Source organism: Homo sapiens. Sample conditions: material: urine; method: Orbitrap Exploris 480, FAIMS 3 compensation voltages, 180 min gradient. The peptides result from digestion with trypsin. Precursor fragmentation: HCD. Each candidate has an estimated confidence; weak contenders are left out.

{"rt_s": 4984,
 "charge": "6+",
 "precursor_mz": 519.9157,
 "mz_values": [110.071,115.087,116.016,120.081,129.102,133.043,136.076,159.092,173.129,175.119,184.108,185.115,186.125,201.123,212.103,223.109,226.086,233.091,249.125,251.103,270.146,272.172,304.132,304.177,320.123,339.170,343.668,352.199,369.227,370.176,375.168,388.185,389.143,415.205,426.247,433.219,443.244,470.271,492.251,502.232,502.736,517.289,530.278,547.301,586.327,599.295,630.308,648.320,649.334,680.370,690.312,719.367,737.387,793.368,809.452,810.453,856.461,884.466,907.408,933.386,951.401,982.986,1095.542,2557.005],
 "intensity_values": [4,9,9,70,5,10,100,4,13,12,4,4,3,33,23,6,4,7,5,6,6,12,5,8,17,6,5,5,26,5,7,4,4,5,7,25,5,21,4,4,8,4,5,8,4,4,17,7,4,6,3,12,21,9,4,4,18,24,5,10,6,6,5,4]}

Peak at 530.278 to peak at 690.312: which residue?
The two peaks differ by 160.034; this matches cysteine (C) with carbamidomethylation, residue mass 160.031.

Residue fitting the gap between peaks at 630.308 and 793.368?
gap=163.060; residue=tyrosine (Y); residue mass=163.063

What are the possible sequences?
1) RFEPC[Carbamidomethyl]SSSYLPLRPSEGFPNYC[Carbamidomethyl]TPPR, 99%

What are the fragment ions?
175.119 (y(1) +R) | 272.172 (y(2) +P) | 369.227 (y(3) +P) | 185.115 (y(3) 2+) | 470.271 (y(4) +T) | 630.308 (y(5) +C[Carbamidomethyl]) | 793.368 (y(6) +Y) | 907.408 (y(7) +N) | 502.736 (y(8) 2+ +P) | 304.177 (b(2) +RF) | 433.219 (b(3) +E) | 530.278 (b(4) +P) | 690.312 (b(5) +C[Carbamidomethyl]) | 951.401 (b(8) +SSS) | 352.199 (y(3)-NH3) | 388.185 (y(6)-H2O 2+) | 415.205 (b(3)-H2O) | 933.386 (b(8)-H2O) | 1095.542 (b(19)-H2O 2+) | 184.108 (internal PN-CO) | 212.103 (internal PN) | 223.109 (internal SY-CO) | 233.091 (internal SY-H2O) | 251.103 (internal SY) | 375.168 (internal PNY) | 680.370 (internal PLRPSE) | 120.081 (imm. F) | 133.043 (imm. C(cam)) | 136.076 (imm. Y)

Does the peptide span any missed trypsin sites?
1 missed: after R1.

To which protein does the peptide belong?
Keratinocyte proline-rich protein (KPRP, Q5T749), residues 274 to 299.

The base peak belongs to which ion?
That peak, m/z 136.076, is imm. Y: the immonium ion of tyrosine.